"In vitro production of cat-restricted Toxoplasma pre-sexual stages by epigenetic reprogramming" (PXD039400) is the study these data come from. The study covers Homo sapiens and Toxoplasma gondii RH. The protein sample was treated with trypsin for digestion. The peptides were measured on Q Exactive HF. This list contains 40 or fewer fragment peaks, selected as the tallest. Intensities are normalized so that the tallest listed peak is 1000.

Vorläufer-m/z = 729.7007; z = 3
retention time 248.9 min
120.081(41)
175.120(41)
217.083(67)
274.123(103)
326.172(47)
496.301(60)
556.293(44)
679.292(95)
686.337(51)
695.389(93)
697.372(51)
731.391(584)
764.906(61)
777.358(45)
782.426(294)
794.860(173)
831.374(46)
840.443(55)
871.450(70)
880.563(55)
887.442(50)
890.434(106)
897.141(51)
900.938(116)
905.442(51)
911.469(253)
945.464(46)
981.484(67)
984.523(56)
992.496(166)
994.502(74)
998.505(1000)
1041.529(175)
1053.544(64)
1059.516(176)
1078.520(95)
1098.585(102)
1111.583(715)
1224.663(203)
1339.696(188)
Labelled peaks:
y1: 175.120
y4: 496.301
y6: 695.389
y7: 782.426
y8: 911.469
y9: 998.505
y10: 1111.583
y10^2+: 556.293
y11: 1224.663
y12: 1339.696
y16^2+: 900.938
b2: 274.123
b6: 777.358
y9-17: 981.484
b7-17: 831.374
internal-SE: 217.083
imm. F: 120.081
Ranking: {"IC(+57.02)IFQDADLLSESAQHALR": "very high"}
Molecular formula: C94H151N27O31S
Source protein: Putative replication factor C subunit 5 (BN1205_021310, B9PG25)